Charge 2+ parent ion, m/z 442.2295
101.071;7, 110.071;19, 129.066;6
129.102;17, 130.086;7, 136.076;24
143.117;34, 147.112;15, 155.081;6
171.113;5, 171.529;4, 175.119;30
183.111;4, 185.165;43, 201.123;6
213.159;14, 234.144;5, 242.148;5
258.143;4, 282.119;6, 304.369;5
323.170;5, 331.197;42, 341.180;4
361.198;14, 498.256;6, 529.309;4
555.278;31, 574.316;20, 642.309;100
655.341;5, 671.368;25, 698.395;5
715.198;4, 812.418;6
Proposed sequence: AGISGHWR
P(correct): 99%
Other candidates: n/a
Elemental formula: C39H58N14O10 | Matched intensity: 53% | Bond coverage: 7 of 7 | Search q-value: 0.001 | Source protein: Uncharacterized protein (PCOR1329_LOCUS39145, A0ABN9THH0) | Position in protein: 77-84
Assignments:
  175.119 y1 +R
  361.198 y2 +W
  498.256 y3 +H
  555.278 y4 +G
  642.309 y5 +S
  812.418 y7 +GI
  129.066 b2 +AG
  242.148 b3 +I
  101.071 a2
  143.117 int GI-CO
  171.113 int GI
  183.111 int IS-H2O
  201.123 int IS
  258.143 int GIS
  282.119 int SGH
  110.071 imm H

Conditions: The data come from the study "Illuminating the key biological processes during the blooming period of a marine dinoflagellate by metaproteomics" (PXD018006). The origin of the sample is Prorocentrum donghaiense. Sample details: material: cells (field phytoplankton); setting: coastal sea, dinoflagellate bloom area; extract: tryptic peptides, high-pH reversed-phase fraction. The proteins had been digested by trypsin. Mass spectrometer: Q Exactive HF. Fragmentation method: HCD.